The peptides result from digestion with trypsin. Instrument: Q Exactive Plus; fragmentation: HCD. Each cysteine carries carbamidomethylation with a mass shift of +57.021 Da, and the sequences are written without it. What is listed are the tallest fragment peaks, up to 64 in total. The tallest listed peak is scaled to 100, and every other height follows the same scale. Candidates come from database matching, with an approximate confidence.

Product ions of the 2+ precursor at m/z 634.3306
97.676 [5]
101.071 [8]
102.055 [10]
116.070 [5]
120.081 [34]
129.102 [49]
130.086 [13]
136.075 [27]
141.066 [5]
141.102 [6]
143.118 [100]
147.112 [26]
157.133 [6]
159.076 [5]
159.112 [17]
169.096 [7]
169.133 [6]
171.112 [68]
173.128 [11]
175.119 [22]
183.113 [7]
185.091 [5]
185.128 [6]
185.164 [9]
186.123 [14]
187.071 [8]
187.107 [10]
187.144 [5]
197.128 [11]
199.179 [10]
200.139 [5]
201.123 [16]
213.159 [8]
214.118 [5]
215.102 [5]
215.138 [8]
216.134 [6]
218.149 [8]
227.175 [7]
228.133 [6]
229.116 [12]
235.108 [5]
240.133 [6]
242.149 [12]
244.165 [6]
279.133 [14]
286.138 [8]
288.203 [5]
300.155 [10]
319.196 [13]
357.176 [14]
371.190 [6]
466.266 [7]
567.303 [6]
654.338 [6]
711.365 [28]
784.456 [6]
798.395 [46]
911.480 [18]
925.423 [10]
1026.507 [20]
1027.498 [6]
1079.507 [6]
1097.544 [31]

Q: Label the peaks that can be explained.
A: y1+ +K = 147.11; y2+ +A = 218.15; y3+ +T = 319.20; y4+ +F = 466.27; y6+ +ST = 654.34; y7+ +G = 711.37; y8+ +S = 798.40; y9+ +L = 911.48; y10+ +D = 1026.51; y11+ +A = 1097.54; b2+ +AV = 171.11; b3+ +A = 242.15; b4+ +D = 357.18; y1-H2O+ = 129.10; y1-NH3+ = 130.09; y2-H2O+ = 200.14; y2-NH3+ = 201.12; a2+ = 143.12; internal AD-CO = 159.08; internal AD = 187.07; internal DL = 229.12; internal VAD = 286.14; internal ADL = 300.16; immonium F = 120.08

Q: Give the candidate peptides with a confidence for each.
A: AVADLSGSTFTAK
How sure: almost certain
Other possibilities: none

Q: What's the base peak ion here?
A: The peak at m/z 143.118 is the ion a2+, which here means the first 2 residues (AV), charge 1+, minus CO.